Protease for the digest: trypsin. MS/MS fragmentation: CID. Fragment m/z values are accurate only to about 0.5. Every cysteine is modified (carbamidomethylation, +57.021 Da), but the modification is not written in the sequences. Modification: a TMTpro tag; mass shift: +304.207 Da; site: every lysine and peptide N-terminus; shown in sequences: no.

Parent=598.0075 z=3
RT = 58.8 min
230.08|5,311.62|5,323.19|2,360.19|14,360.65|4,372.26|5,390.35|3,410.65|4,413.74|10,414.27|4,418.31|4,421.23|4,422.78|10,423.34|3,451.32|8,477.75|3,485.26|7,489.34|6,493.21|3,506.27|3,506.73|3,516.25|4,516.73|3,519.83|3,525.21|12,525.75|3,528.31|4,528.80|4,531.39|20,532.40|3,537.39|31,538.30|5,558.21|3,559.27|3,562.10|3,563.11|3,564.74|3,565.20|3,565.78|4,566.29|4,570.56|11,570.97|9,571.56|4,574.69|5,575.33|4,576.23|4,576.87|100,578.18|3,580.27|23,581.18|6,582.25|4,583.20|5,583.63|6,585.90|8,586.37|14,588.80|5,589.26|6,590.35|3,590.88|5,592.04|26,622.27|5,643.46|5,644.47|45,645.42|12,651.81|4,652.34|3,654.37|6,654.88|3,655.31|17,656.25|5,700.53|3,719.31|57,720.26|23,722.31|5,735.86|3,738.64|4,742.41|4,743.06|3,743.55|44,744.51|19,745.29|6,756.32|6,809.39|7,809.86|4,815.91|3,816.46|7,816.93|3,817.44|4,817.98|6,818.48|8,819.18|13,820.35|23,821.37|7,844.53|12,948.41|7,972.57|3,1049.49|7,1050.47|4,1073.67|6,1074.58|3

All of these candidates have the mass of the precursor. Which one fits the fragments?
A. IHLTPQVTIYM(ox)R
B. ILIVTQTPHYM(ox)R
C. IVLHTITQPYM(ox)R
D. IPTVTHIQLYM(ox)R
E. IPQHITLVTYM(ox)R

Select B (ILIVTQTPHYM(ox)R). Counting the matched b and y ions gives 6 for A, 21 for B, 6 for C, 8 for D and 10 for E.

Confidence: 0.99
Fragment assignments:
ion	m/z
b8-H2O^2	576.87
y5	719.31
b3	644.47
b4	743.55
b7^2	537.39
prec-H2O^3	592.04
y5 iso1	720.26
y6	820.35
b2	531.39
b4 iso1	744.51
y5^2	360.19
b8^2	586.37
b5	844.53
b3 iso1	645.42
y8^2	525.21
b5^2	422.78
y6 iso1	821.37
y3	485.26
y8	1049.49
y7	948.41
b7	1073.67
y4	622.27
b1	418.31
y6^2	410.65
y8 iso1	1050.47
b2 iso1	532.40
b6	972.57
b7 iso1	1074.58